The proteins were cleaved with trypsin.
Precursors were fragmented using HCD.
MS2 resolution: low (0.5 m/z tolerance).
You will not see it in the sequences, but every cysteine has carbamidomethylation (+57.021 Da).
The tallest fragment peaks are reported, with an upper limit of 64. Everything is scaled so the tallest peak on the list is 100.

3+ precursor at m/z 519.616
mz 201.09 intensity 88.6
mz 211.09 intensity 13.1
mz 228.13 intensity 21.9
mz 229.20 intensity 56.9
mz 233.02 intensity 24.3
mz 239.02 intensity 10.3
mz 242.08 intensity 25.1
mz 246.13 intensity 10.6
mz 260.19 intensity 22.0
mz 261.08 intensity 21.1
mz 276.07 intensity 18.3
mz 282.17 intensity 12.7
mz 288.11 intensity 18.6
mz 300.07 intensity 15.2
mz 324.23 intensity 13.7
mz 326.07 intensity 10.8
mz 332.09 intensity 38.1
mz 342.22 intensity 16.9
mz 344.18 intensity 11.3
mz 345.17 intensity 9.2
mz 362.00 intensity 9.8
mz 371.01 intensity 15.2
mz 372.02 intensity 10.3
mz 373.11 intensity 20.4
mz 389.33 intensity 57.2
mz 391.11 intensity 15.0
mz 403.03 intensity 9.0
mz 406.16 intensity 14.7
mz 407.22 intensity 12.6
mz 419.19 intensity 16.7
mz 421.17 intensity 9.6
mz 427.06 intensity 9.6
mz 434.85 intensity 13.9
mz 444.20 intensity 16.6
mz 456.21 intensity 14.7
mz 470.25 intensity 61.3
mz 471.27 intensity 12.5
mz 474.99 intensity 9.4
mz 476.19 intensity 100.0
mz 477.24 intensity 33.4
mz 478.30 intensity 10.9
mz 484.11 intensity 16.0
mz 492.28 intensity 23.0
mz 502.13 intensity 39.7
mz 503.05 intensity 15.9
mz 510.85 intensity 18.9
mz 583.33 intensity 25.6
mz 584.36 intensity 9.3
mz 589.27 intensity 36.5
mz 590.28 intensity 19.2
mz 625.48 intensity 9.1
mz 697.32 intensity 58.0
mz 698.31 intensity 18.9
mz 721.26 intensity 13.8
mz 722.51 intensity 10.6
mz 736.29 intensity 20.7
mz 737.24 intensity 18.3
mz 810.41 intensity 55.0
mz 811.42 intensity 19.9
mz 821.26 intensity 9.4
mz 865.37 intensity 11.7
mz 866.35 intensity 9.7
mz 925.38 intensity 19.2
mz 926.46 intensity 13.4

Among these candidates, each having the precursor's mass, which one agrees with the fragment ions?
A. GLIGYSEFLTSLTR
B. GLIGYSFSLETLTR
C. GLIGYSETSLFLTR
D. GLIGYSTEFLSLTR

Option D, GLIGYSTEFLSLTR. Matched b and y ions stand at 6 for A, 4 for B, 6 for C and 9 for D.

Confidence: 0.99
Peak assignments:
276.07 → y2
389.33 → y3
476.19 → y4
589.27 → y5
736.29 → y6
865.37 → y7
821.26 → b8
477.24 → y4 isotope